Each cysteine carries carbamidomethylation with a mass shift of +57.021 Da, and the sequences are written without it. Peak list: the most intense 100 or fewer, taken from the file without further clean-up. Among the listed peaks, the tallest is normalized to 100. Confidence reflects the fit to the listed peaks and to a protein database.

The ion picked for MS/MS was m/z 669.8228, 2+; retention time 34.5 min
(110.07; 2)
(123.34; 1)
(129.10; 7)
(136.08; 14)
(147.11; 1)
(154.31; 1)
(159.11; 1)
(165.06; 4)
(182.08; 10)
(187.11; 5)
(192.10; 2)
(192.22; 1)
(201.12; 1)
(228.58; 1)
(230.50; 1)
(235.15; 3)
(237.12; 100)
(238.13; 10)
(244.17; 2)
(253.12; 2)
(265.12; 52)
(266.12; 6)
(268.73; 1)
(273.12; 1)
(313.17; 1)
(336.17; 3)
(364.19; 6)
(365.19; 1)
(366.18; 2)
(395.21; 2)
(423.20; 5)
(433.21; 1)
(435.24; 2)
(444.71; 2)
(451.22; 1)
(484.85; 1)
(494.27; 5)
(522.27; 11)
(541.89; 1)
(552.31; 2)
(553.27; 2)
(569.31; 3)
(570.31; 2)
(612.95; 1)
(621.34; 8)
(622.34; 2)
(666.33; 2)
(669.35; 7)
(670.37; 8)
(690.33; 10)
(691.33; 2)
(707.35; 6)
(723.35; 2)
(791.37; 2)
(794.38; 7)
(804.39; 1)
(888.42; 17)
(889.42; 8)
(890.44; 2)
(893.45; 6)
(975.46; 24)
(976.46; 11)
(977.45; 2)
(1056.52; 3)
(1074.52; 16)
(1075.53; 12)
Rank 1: TYVSPTHVGSGAY
Certainty: 0.99
Molecular formula: C60H87N15O20
Theoretical neutral mass: 1337.6252 Da
Cleavages seen: 8 of 12
Measured neutral mass: 1337.631 Da
Order not fixed by the main ion series: T1-Y2, V8-G11
Matched peaks: 110.07 immonium H, 136.08 immonium Y, 159.11 VS-CO internal, 182.08 y1, 187.11 VS internal, 237.12 a2, 238.13 a2 iso1, 253.12 y2, 265.12 b2, 266.12 b2 iso1, 336.17 PTH internal, 364.19 b3, 365.19 b3 iso1, 395.21 THVG internal, 423.20 SPTH internal, 433.21 b4-H2O, 435.24 PTHV internal, 444.71 y9^2, 451.22 b4, 553.27 y6, 690.33 y7, 691.33 y7 iso1, 791.37 y8, 888.42 y9, 889.42 y9 iso1, 975.46 y10, 976.46 y10 iso1, 1056.52 y11-H2O, 1074.52 y11, 1075.53 y11 iso1

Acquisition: Material from Homo sapiens was analysed. Note that fragmentation was by HCD.